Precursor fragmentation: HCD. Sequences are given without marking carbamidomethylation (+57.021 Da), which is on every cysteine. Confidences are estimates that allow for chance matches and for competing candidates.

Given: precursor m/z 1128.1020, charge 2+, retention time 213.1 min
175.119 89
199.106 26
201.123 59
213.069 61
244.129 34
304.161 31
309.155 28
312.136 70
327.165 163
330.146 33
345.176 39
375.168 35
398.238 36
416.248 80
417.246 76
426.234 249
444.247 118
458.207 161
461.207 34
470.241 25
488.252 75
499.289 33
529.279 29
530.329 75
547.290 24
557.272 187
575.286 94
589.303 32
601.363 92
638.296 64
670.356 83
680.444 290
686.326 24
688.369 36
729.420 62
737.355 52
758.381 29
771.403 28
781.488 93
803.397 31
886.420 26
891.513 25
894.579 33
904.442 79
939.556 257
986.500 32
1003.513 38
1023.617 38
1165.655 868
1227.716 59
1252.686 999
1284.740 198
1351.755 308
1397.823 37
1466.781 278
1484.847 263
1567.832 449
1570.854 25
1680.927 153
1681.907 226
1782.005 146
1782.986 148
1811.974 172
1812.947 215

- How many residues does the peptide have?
  It has 21 residues.

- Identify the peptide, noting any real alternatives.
  SLSGVMLTDVSPEPLQALLER
Probability: 99%

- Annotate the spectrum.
  y_1 at 175.119, b_2 at 201.123, SGV internal at 244.129, y_2 at 304.161, b_4-H2O at 327.165, b_4 at 345.176, SGVM internal at 375.168, a_5 at 416.248, y_3 at 417.246, b_5-H2O at 426.234, b_5 at 444.247, MLTD internal at 461.207, y_4 at 530.329, a_6 at 547.290, b_6-H2O at 557.272, b_6 at 575.286, y_5 at 601.363, b_7-H2O at 670.356, b_7 at 688.369, y_6 at 729.420, b_8-H2O at 771.403, b_9 at 904.442, y_8 at 939.556, b_10 at 1003.513, y_10 at 1165.655, y_11 at 1252.686, y_12 at 1351.755, y_13 at 1466.781, y_14 at 1567.832, y_15 at 1680.927

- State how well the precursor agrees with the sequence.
  With a calculated m/z of 1128.1012, the error comes to +0.7 ppm.